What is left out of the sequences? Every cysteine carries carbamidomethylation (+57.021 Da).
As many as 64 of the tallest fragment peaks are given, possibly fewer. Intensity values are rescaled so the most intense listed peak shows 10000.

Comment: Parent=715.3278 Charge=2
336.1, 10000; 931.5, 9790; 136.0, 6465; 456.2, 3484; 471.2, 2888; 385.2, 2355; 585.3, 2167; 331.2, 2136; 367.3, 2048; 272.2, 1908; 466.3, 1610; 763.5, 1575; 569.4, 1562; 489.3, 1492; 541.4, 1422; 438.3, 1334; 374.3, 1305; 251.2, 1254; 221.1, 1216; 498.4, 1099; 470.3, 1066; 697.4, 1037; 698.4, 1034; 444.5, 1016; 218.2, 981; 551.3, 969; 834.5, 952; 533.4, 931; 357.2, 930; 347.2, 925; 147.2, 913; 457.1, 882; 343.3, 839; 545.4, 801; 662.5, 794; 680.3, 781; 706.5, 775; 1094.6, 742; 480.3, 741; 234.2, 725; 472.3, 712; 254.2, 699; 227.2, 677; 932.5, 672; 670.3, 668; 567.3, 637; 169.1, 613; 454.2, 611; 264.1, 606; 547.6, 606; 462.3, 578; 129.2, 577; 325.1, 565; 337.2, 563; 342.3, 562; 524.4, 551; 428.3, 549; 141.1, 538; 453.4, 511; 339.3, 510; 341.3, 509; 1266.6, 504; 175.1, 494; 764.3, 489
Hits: {"YGDYPATEADLSK": 0.99}
Elemental formula: C63H92N14O24
Intensity explained: 41%
Cleavages seen: 12 of 12
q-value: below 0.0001
From protein: Uncharacterized protein (SPN3US_0165, G5DEQ8)
Protein positions: 211-223
Order not fixed by the main ion series: none
Peak annotations: {"129.2": "y1-H2O", "147.2": "y1", "221.1": "b2", "234.2": "y2", "336.1": "b3", "347.2": "y3", "462.3": "y4", "466.3": "y9++", "471.2": "a4", "533.4": "y5", "662.5": "y6", "706.5": "p-H2O++", "763.5": "y7", "764.3": "y7 M+1", "834.5": "y8", "931.5": "y9", "932.5": "y9 M+1", "1094.6": "y10", "1266.6": "y12"}

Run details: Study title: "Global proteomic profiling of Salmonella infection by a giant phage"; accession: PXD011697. Species: Salmonella phage SPN3US. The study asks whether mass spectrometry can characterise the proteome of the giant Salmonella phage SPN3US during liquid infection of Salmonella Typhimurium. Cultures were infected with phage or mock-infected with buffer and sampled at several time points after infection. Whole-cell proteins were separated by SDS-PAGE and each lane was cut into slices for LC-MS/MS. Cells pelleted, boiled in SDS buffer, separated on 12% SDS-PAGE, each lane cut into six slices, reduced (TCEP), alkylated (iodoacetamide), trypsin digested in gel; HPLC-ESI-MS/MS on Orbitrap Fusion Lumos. The sample: material: cells; medium: M9CA medium with glucose. Proteins were digested with trypsin. Spectrometer: Orbitrap Fusion Lumos. The fragment scans are low resolution (about ±0.5 m/z).